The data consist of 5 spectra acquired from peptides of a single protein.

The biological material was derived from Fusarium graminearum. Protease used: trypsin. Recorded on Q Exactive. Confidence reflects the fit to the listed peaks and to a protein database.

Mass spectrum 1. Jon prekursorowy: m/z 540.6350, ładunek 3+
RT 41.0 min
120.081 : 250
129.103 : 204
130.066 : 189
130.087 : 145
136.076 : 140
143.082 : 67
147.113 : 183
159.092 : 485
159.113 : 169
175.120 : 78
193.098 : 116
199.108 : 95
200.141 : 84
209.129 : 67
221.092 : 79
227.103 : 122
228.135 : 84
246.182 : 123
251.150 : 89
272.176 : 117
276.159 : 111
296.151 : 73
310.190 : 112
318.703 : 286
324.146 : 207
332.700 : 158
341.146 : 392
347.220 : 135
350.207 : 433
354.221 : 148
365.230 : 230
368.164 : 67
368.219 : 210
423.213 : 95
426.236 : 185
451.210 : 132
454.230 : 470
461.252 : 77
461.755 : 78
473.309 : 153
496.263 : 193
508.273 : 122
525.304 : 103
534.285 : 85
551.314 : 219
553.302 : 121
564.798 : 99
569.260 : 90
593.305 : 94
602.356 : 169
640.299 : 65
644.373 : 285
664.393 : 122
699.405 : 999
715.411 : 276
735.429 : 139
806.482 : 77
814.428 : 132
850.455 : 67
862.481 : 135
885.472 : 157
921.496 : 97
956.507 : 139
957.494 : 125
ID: KVHWLAADPENLVK (confidence 99%)
Peak identities: 147.113 y1+, 246.182 y2+, 473.309 y4+, 602.356 y5+, 699.405 y6+, 350.207 y6++, 814.428 y7+, 885.472 y8+, 956.507 y9+, 365.230 b3+, 551.314 b4+, 276.159 b4++, 664.393 b5+, 332.700 b5++, 735.429 b6+, 368.219 b6++, 921.496 b8+, 461.252 b8++, 129.103 y1-H2O+, 130.087 y1-NH3+, 347.220 b3-H2O+, 534.285 b4-NH3+, 143.082 AA internal, 199.108 PE-CO internal, 200.141 NL-CO internal, 227.103 PE internal, 228.135 NL internal, 296.151 HW-CO internal, 324.146 HW internal, 341.146 PEN internal, 423.213 VHW internal, 454.230 PENL internal, 553.302 PENLV internal, 159.092 imm(W), 461.755 b8++ isotope

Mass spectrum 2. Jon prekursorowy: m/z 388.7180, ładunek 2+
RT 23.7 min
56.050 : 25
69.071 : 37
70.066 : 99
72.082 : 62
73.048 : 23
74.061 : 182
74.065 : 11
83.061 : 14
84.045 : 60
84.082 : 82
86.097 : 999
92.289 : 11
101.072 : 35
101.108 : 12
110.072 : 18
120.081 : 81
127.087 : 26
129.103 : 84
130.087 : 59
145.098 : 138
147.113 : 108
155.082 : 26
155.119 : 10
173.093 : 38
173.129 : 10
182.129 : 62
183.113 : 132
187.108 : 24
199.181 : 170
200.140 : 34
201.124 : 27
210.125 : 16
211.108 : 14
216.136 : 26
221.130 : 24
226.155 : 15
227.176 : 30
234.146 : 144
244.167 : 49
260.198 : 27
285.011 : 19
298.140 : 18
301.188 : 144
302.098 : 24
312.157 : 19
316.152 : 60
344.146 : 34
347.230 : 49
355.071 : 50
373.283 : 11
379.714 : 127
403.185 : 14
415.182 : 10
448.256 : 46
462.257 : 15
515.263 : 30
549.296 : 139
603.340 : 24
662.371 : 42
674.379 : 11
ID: QVTFGPK (confidence 99%)
Peak identities: 147.113 y1+, 244.167 y2+, 301.188 y3+, 448.256 y4+, 129.103 y1-H2O+, 130.087 y1-NH3+, 226.155 y2-H2O+, 210.125 b2-H2O+, 211.108 b2-NH3+, 312.157 b3-NH3+, 515.263 b5-H2O+, 101.072 a1+, 200.140 a2+, 379.714 parent-H2O++, 70.066 imm(P), 72.082 imm(V), 74.061 imm(T), 84.045 imm(Q-NH3), 84.082 imm(K-NH3), 101.108 imm(K), 120.081 imm(F)

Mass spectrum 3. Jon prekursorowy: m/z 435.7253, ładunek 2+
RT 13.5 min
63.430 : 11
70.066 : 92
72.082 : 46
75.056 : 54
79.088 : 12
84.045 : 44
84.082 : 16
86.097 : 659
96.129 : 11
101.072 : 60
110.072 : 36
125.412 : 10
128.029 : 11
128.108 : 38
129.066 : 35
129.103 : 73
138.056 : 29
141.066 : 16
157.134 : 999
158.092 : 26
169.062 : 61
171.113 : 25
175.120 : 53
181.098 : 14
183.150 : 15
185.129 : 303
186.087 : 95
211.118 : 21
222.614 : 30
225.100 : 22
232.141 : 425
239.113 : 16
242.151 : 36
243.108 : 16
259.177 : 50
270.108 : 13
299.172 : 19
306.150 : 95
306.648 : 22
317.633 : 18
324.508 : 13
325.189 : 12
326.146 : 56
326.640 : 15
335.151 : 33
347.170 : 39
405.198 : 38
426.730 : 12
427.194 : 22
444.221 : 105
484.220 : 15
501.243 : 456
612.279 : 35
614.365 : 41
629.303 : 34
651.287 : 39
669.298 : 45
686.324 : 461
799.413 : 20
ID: ALGQGPDGR (confidence 99%)
Peak identities: 175.120 y1+, 232.141 y2+, 347.170 y3+, 444.221 y4+, 222.614 y4++, 501.243 y5+, 629.303 y6+, 686.324 y7+, 799.413 y8+, 185.129 b2+, 242.151 b3+, 158.092 y1-NH3+, 427.194 y4-NH3+, 484.220 y5-NH3+, 612.279 y6-NH3+, 306.150 y6-H2O++, 669.298 y7-NH3+, 335.151 y7-NH3++, 157.134 a2+, 171.113 LG internal, 186.087 GQ internal, 243.108 GQG internal, 270.108 GPD internal, 299.172 LGQ internal, 70.066 imm(P), 84.045 imm(Q-NH3), 86.097 imm(L/I), 101.072 imm(Q)

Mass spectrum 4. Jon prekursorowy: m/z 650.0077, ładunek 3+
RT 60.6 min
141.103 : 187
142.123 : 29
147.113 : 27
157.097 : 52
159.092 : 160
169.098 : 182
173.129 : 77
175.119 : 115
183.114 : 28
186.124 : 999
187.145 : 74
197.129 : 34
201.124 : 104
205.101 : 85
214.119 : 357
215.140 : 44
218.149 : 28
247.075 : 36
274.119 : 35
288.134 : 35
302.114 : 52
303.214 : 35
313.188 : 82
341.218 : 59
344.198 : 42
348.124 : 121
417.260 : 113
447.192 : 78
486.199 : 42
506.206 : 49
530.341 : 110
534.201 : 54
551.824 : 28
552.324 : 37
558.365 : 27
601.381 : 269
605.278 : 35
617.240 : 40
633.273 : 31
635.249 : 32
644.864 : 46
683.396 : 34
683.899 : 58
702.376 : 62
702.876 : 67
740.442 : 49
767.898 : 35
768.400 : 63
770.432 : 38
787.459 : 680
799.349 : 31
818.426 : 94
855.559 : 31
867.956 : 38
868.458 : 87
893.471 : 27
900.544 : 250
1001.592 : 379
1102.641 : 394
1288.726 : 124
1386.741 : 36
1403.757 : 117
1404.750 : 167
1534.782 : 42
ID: NVVTMDWTTIWAINKR (confidence 99%)
Peak identities: 175.119 y1+, 303.214 y2+, 417.260 y3+, 530.341 y4+, 601.381 y5+, 787.459 y6+, 900.544 y7+, 1001.592 y8+, 1102.641 y9+, 551.824 y9++, 1288.726 y10+, 644.864 y10++, 1403.757 y11+, 702.376 y11++, 1534.782 y12+, 767.898 y12++, 818.426 y13++, 867.956 y14++, 214.119 b2+, 313.188 b3+, 770.432 y6-NH3+, 186.124 a2+, 173.129 VT-CO internal, 183.114 VT-H2O internal, 187.145 TI-CO internal, 197.129 TI-H2O internal, 201.124 VT internal, 215.140 TI internal, 247.075 MD internal, 274.119 DW-CO internal, 288.134 WT internal, 302.114 DW internal, 348.124 TMD internal, 447.192 VTMD internal, 534.201 TMDW internal, 159.092 imm(W), 552.324 y9++ isotope, 702.876 y11++ isotope, 768.400 y12++ isotope, 1404.750 y11+ isotope

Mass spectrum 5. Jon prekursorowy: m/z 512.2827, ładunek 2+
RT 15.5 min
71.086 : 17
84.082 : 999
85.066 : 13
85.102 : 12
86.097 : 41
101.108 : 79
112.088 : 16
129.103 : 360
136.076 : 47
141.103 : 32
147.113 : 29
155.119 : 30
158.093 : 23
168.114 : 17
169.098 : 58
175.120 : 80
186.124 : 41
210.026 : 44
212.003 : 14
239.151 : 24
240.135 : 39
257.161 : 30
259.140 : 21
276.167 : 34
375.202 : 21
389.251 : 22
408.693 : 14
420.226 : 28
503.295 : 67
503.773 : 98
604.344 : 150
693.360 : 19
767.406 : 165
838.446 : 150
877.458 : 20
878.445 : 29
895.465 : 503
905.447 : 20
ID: KGAYTNITR (confidence 99%)
Peak identities: 175.120 y1+, 276.167 y2+, 389.251 y3+, 503.295 y4+, 604.344 y5+, 767.406 y6+, 838.446 y7+, 895.465 y8+, 186.124 b2+, 257.161 b3+, 420.226 b4+, 158.093 y1-NH3+, 259.140 y2-NH3+, 375.202 y6-H2O++, 877.458 y8-H2O+, 878.445 y8-NH3+, 168.114 b2-H2O+, 169.098 b2-NH3+, 239.151 b3-H2O+, 240.135 b3-NH3+, 101.108 a1+, 503.773 parent-NH3++, 84.082 imm(K-NH3), 86.097 imm(L/I), 112.088 imm(R-NH3), 136.076 imm(Y)

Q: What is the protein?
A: glutamate--tRNA ligase (FUG_LOCUS542030, A0A4U9F0U5, Gibberella zeae).

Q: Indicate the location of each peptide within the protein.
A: KGAYTNITR (61-69), NVVTMDWTTIWAINKR (403-418), QVTFGPK (465-471), KVHWLAADPENLVK (527-540), ALGQGPDGR (603-611).

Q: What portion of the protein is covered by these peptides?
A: covered=55; length=624 residues; coverage=9%